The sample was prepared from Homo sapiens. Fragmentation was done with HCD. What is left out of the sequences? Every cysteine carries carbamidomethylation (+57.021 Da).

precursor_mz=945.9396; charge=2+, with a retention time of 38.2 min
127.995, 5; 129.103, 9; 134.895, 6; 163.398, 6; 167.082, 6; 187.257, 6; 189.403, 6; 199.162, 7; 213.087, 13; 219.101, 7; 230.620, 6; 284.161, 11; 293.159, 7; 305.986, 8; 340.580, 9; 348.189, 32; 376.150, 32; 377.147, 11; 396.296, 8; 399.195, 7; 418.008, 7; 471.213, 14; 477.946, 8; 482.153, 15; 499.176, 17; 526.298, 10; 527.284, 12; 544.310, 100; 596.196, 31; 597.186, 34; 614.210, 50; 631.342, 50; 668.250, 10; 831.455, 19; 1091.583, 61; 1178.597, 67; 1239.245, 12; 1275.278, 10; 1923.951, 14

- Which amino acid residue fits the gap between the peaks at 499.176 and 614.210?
  Observed difference: 115.034. Matching residue: aspartate (D). Residue mass: 115.027.

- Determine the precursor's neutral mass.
  With 1.00728 as the proton mass, (m/z − 1.00728) × 2 = 1889.865 Da.

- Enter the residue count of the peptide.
  18 residues.

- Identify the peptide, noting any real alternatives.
  PDDGNDVSPYSLSPVSNK [0.99]

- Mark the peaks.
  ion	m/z
y1-18	129.10
b2	213.09
int(VSP)	284.16
y3	348.19
b5-17	482.15
b5	499.18
y5-18	526.30
y5-17	527.28
y5	544.31
b6-18	596.20
b6-17	597.19
b6	614.21
y6	631.34
y8	831.46
y10	1091.58
y11	1178.60

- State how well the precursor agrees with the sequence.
  A theoretical m/z of 945.9394 puts the error at +0.2 ppm.

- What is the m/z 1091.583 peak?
  It is y10 at m/z 1091.583: the last 10 residues (PYSLSPVSNK), charge 1+.

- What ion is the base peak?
  m/z 544.310, ion y5, the last 5 residues (PVSNK), charge 1+.